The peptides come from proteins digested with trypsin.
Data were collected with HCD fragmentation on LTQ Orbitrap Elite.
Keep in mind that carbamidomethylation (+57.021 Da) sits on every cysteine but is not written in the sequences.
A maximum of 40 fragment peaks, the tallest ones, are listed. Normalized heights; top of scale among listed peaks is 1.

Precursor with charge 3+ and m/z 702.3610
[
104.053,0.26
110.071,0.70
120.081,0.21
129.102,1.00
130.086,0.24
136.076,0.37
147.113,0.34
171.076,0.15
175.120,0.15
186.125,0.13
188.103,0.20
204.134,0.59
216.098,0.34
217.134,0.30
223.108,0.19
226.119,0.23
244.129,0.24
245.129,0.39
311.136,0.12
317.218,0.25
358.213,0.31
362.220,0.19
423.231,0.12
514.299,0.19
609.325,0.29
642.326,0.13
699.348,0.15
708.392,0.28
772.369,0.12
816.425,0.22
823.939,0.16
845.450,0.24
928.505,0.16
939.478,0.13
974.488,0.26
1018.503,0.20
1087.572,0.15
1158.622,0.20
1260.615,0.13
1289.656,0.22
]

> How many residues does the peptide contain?
Residue count: 18.

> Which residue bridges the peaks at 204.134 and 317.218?
The interval measures 113.084 and matches leucine or isoleucine (L/I), residue mass 113.084.

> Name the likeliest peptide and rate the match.
  NTDKPFLMAIEHVYEIGK: 99%

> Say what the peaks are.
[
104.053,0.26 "immonium M"
110.071,0.70 "immonium H"
120.081,0.21 "immonium F"
129.102,1.00 "y1-18"
130.086,0.24 "y1-17"
136.076,0.37 "immonium Y"
147.113,0.34 "y1"
171.076,0.15 "?"
175.120,0.15 "?"
186.125,0.13 "y2-18"
188.103,0.20 "a2"
204.134,0.59 "y2"
216.098,0.34 "b2"
217.134,0.30 "internal PF-28"
223.108,0.19 "?"
226.119,0.23 "?"
244.129,0.24 "internal DK"
245.129,0.39 "internal PF"
311.136,0.12 "?"
317.218,0.25 "y3"
358.213,0.31 "internal PFL"
362.220,0.19 "?"
423.231,0.12 "y7^2"
514.299,0.19 "?"
609.325,0.29 "y5"
642.326,0.13 "?"
699.348,0.15 "b12^2"
708.392,0.28 "y6"
772.369,0.12 "?"
816.425,0.22 "b7"
823.939,0.16 "y14^2"
845.450,0.24 "y7"
928.505,0.16 "?"
939.478,0.13 "?"
974.488,0.26 "y8"
1018.503,0.20 "b9"
1087.572,0.15 "y9"
1158.622,0.20 "y10"
1260.615,0.13 "?"
1289.656,0.22 "y11"
]

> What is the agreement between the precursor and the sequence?
The calculated value is m/z 702.3627, and the resulting error is -2.4 ppm.

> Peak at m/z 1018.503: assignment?
Ion b9 is the peak at m/z 1018.503: the first 9 residues (NTDKPFLMA), charge 1+.

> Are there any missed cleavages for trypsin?
The peptide contains none.

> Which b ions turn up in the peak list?
b2, b7, b9 and b12.